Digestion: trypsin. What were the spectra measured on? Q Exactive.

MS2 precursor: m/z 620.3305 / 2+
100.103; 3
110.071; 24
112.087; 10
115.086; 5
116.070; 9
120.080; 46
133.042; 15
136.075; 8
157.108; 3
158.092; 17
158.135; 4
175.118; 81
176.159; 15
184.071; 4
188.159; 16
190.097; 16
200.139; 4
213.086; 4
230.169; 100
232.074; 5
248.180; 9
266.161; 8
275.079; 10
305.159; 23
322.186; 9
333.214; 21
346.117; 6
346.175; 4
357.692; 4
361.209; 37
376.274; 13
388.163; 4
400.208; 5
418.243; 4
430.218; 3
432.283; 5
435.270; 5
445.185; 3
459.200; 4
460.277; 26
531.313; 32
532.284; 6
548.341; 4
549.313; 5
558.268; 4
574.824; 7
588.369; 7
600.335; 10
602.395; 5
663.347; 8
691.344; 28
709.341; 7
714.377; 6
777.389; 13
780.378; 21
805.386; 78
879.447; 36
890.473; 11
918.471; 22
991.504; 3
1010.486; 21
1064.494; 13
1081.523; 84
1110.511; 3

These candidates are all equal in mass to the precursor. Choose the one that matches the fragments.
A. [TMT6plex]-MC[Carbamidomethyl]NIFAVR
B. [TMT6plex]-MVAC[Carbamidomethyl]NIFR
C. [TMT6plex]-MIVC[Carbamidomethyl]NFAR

B. Matches (b and y ions) = 3 for A, 13 for B and 3 for C.

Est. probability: 0.99
Fragment annotation: 175.118 y1, 322.186 y2, 435.270 y3, 549.313 y4, 709.341 y5, 780.378 y6, 879.447 y7, 361.209 b1, 460.277 b2, 531.313 b3, 691.344 b4, 805.386 b5, 918.471 b6, 157.108 y1-H2O, 158.092 y1-NH3, 305.159 y2-NH3, 418.243 y3-NH3, 532.284 y4-NH3, 333.214 a1, 432.283 a2, 663.347 a4, 777.389 a5, 890.473 a6, 232.074 internal AC[Carbamidomethyl], 275.079 internal C[Carbamidomethyl]N, 346.117 internal AC[Carbamidomethyl]N, 388.163 internal C[Carbamidomethyl]NI, 445.185 internal VAC[Carbamidomethyl]N, 459.200 internal AC[Carbamidomethyl]NI, 112.087 imm R-NH3, 120.080 imm F, 133.042 imm C(cam), 230.169 whole tag